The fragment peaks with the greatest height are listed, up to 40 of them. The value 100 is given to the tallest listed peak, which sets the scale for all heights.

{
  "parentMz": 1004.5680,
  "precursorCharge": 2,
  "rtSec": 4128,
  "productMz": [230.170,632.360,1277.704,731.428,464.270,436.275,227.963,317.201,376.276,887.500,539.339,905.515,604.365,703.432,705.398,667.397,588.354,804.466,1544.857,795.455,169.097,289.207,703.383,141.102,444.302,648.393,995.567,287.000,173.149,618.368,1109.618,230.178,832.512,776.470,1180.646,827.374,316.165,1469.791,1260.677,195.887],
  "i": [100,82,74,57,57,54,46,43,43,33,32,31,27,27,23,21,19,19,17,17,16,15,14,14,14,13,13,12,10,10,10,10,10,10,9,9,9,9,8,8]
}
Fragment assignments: 376.276 y1 +K(+229.16), 539.339 y2 +Y, 667.397 y3 +Q, 795.455 y4 +Q, 995.567 y6 +SL, 1109.618 y7 +N, 1180.646 y8 +A, 1277.704 y9 +P, 1544.857 y12 +PAV, 317.201 b1 +(+229.16)-S, 464.270 b2 +F, 632.360 b4 +PA, 731.428 b5 +V, 1469.791 b12, 1260.677 y9-NH3, 289.207 a1, 436.275 a2, 604.365 a4, 703.432 a5, 141.102 int. PA-CO, 169.097 int. PA, 316.165 int. FPA, 230.170 intact tag
Candidates, best first:
1. (+229.16)-SFPAVPANSLQQYK(+229.16) - firm, 99%
Share of listed intensity explained: 72% | Backbone bonds with an ion: 11 of 13 | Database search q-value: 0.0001 | Protein match: Vitellogenin-1 (Yp1, P02843) | Position in protein: 364-377 | Measured neutral mass: 2007.121 Da | Residues whose order the peaks leave open: P3-A4, S9-L10

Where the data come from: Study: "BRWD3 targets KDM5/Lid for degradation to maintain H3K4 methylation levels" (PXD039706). Sampled organism(s): Drosophila melanogaster. The study asks how the Cul4-DDB1 substrate receptor BRWD3 controls H3K4 methylation in Drosophila. Anti-HA immunoprecipitates from embryos expressing BRWD3-HA and from Oregon-R control embryos (three biological replicates each) were TMT-labelled, pooled and analysed together to find BRWD3 interactors. Sample details: material: embryos; time: 18-24 h after egg laying; extract: anti-HA immunoprecipitation; mixed conditions: BRWD3-HA IP and Oregon-R control IP, 3 replicates each. Enzymatic digestion was performed using trypsin. Spectra were acquired by HCD fragmentation; the instrument was Orbitrap Fusion.